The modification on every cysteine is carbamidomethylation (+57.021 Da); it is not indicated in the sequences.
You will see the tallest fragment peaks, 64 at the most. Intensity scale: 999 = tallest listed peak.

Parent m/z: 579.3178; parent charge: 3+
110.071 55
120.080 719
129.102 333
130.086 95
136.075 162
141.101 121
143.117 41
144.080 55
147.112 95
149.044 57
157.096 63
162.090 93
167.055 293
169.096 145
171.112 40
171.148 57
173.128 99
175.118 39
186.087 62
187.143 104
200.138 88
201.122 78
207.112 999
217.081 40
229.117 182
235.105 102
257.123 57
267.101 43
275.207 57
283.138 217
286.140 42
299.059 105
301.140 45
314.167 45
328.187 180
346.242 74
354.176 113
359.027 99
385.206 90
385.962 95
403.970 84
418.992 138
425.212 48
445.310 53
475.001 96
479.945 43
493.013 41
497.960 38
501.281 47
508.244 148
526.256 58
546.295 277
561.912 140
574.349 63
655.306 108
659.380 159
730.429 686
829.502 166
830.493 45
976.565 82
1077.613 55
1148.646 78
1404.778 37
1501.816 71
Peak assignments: 147.112 [y1 +K], 275.207 [y2 +K], 346.242 [y3 +A], 445.310 [y4 +V], 574.349 [y5 +E], 730.429 [y7 +GV], 829.502 [y8 +V], 976.565 [y9 +F], 1077.613 [y10 +T], 1148.646 [y11 +A], 1404.778 [y14 +ANA], 1501.816 [y15 +P], 501.281 [y15 3+], 235.105 [b2 +SF], 129.102 [y1-H2O], 130.086 [y1-NH3], 207.112 [a2], 257.123 [int(ANA)], 283.138 [int(PAN)], 354.176 [int(PANA)], 385.206 [int(VGVE)], 425.212 [int(PANAA)], 526.256 [int(PANAAT)], 120.080 [imm F]
Proposed peptides:
  SFPANAATFVGVEVAKK | almost certain, 99%
Molecular formula: C80H126N20O23 | Calculated mass: 1734.9305 Da | Explained intensity: 53% | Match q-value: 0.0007 | Protein match: Carnitine:acyl carnitine antiporter (DASC09_011400, A0AAV5QHG9) | Residues whose order the peaks leave open: S1-F2, A4-A6, G11-V12

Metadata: The sample was prepared from Saccharomycopsis capsularis. Sample conditions: strain: NRRL Y-17639; genotype: wild type; material: cells; medium: YPD agar; time: vegetative growth, 3 days. Protease for the digest: trypsin. The spectra were recorded on Q Exactive. The peak lists were processed by MaxQuant, which moves fragments of known charge to their 1+ m/z.